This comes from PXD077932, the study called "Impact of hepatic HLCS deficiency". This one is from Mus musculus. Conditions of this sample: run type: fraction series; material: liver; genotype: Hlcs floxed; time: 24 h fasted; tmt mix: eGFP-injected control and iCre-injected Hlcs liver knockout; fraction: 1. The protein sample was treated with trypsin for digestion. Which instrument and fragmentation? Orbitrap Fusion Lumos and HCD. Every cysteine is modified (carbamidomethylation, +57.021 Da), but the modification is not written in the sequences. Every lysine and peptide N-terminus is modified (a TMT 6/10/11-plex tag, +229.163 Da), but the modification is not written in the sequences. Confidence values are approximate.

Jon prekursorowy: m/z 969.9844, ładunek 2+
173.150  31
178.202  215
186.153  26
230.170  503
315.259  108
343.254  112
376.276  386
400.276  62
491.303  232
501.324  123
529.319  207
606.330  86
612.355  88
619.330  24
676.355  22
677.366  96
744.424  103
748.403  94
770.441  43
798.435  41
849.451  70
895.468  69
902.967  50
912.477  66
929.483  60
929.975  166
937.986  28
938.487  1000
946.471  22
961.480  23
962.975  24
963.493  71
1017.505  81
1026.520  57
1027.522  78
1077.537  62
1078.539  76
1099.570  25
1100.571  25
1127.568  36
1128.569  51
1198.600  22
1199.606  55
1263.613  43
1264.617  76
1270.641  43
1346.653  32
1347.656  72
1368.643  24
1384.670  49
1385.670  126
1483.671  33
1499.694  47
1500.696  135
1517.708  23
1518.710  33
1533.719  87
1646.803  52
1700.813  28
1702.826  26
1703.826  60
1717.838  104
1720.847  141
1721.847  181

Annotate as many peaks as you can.
376.276 (y1+); 491.303 (y2+); 606.330 (y3+); 677.366 (y4+); 748.403 (y5+); 849.451 (y6+); 963.493 (y7+); 1077.537 (y8+); 1263.613 (y9+); 343.254 (b1+); 400.276 (b2+); 529.319 (b3+); 676.355 (b4+); 946.471 (y7-NH3+); 1346.653 (y10-CH4SO+); 612.355 (b4-CH4SO+); 798.435 (b5-CH4SO+); 912.477 (b6-CH4SO+); 1026.520 (b7-CH4SO+); 1127.568 (b8-CH4SO+); 1198.600 (b9-CH4SO+); 1384.670 (b11-CH4SO+); 1499.694 (b12-CH4SO+); 315.259 (a1+); 501.324 (a3+); 937.986 (precursor-CH4SO++); 961.480 (precursor-NH3++); 230.170 (intact tag); 1078.539 (y8+ M+1)

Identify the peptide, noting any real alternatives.
LGEM[+15.9949]WNNTAADDK
Match probability: 0.99
Runners-up: none in contention

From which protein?
High mobility group protein B1 (Hmgb1, P63158), residues 129 to 141; number of other genes with the same peptide: 1.